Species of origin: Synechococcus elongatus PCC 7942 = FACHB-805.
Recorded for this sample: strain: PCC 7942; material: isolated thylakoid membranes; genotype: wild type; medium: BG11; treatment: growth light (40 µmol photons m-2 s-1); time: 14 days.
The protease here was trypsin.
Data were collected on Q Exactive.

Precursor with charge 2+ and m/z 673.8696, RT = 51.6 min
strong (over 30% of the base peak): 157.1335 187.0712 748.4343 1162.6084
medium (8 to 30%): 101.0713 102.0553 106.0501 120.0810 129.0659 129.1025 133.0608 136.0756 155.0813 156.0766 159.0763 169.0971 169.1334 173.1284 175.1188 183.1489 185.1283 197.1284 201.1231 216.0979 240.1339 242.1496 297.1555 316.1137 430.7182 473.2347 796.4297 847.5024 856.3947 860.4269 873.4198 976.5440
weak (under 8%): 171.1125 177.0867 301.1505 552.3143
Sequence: AIGEEVPVLTYR, secure, 99%
Molecular formula: C61H99N15O19; Explained intensity: 63%; Backbone bonds with an ion: 7 of 11; Order not shown by the fragments: A1-I2, P7-V8, L9-Y11
Ion assignments:
748.4343: y6
157.1335: a2
1162.6084: y10
187.0712: internal GE
316.1137: internal GEE
175.1188: y1
847.5024: y7
185.1283: b2
976.5440: y8
159.0763: internal GE-CO
197.1284: internal VP
242.1496: b3
136.0756: imm Y
102.0553: imm E
169.1334: internal VP-CO
552.3143: y4
171.1125: internal IG